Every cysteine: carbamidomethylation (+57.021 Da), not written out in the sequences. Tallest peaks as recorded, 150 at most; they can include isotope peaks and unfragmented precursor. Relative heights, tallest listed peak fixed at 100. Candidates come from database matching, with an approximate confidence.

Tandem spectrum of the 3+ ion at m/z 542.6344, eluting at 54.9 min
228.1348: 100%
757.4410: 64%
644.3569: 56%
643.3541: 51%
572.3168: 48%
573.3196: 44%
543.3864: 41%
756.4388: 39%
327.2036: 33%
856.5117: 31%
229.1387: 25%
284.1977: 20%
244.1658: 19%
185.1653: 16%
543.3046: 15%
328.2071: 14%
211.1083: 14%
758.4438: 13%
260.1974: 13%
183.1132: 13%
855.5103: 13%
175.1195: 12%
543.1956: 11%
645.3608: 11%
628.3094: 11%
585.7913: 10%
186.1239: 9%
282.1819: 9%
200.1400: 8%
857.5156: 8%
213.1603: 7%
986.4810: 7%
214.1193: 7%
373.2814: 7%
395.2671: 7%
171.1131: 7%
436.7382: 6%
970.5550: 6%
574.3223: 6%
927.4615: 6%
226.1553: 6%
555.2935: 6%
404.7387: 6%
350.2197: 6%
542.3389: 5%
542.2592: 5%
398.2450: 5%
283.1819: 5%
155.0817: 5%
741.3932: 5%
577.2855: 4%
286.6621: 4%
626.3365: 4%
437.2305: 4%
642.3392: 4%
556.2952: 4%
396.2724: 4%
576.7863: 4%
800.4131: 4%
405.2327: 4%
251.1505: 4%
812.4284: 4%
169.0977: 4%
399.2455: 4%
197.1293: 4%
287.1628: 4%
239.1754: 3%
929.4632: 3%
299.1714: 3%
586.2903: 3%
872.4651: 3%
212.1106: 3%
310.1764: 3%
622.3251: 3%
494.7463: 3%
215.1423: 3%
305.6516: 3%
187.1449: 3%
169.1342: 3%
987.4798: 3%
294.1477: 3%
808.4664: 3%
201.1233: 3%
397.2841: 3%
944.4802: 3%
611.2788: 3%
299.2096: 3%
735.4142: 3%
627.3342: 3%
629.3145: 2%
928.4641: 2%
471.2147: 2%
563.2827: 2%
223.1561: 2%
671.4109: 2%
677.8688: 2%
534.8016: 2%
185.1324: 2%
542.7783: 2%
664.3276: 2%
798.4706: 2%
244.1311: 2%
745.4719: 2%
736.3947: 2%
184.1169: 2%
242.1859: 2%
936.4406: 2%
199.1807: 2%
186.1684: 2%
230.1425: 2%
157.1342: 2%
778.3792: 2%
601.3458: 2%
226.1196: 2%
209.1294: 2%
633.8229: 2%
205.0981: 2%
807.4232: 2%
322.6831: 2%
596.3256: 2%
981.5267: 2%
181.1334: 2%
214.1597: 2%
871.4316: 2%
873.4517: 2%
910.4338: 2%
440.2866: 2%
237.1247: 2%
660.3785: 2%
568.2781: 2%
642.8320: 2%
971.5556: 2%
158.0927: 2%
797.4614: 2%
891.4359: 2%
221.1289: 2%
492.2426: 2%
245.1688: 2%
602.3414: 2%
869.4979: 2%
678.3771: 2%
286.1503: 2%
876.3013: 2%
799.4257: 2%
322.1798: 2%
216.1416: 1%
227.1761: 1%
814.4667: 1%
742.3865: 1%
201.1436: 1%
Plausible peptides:
1. QIRDDIADKDLVPK | probable
Modifications: none
Chemical formula: C70H120N20O24
Error: +1.8 ppm
Explained intensity: 9%
Backbone bonds with an ion: 8 of 13
Source protein: Laminin subunit alpha (A0A8R2LYW9)
Protein positions: 2249-2262
Taxon: Bombyx mori
Neutral mass: 1624.881 Da
Residues the ladder does not order: Q1-R3, K9-D10, P13-K14
Assignments: a2 214.1597, y2-H2O 226.1553, y2 244.1658, y2 13C 245.1688, b5-H2O^2+ 305.6516, y6^2+ 350.2197, b3 398.2450, b10-H2O^2+ 576.7863, b10-NH3^2+ 577.2855, b10^2+ 585.7913, b10^2+ 13C 586.2903, b5-NH3 611.2788, b5 628.3094, b5 13C 629.3145, b11-NH3^2+ 633.8229, b11^2+ 642.3392, b6 741.3932, b7 812.4284, y7 814.4667, b8-NH3 910.4338, b8 927.4615, b8 13C 928.4641

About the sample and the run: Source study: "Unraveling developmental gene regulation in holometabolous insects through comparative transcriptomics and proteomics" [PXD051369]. organism=Bombyx mori. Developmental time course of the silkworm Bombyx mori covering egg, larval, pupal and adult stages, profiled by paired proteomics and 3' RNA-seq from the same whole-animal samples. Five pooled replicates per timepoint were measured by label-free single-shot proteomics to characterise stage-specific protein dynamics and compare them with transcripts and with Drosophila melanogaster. Sample details: material: whole animal; time: pupa, day 3 post-pupation; stage: pupa. Proteins were cut into peptides with trypsin. Instrument = Orbitrap Exploris 480; fragmentation = HCD.